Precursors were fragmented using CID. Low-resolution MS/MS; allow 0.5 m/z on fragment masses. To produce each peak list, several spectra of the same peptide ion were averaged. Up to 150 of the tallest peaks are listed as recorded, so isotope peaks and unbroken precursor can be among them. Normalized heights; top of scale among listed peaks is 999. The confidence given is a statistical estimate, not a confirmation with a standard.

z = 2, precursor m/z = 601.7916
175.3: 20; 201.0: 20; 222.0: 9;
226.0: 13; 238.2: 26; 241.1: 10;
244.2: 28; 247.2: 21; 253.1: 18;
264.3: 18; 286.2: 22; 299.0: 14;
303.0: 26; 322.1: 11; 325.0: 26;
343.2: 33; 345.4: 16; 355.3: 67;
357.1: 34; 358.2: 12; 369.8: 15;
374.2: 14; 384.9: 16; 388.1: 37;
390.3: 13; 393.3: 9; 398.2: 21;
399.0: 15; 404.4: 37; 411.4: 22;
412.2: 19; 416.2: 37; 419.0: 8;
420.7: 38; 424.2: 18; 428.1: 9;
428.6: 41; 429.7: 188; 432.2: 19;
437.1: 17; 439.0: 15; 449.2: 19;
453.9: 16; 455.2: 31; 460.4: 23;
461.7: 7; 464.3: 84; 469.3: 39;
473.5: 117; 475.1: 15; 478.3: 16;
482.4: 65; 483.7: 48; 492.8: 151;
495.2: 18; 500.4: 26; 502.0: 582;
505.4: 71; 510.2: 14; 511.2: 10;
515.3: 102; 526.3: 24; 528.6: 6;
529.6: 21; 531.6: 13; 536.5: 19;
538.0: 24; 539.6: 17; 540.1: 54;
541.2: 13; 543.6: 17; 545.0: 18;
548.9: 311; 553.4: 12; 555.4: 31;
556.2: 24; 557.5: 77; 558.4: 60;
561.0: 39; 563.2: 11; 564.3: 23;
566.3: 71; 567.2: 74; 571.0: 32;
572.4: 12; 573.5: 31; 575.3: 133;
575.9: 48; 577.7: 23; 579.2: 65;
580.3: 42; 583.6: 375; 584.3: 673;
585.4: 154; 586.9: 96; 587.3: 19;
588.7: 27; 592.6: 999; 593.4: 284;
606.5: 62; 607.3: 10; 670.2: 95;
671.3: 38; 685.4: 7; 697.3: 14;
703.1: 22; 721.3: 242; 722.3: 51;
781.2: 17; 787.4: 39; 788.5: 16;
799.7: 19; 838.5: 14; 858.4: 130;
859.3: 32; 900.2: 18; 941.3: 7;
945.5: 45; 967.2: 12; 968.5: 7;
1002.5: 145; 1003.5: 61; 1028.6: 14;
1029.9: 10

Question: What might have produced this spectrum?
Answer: SIGSHDTTTQR, probability 99%

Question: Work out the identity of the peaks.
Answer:
parent-H2O^2+: 592.6
y9^2+: 502.0
y6: 721.3
y7^2+: 429.7
y9-H2O^2+: 492.8
y9: 1002.5
y7: 858.4
y8^2+: 473.5
b5-H2O: 464.3
y4: 505.4
b6-H2O: 579.2
b5: 482.4
y5: 606.5
y9 isotope: 1003.5
y6 isotope: 722.3
y8: 945.5
y3: 404.4
y7 isotope: 859.3
y2-NH3: 286.2
y1: 175.3

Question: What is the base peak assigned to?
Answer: The peak at m/z 592.6 comes from parent-H2O^2+, that is, the whole peptide after loss of water.

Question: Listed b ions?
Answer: b5.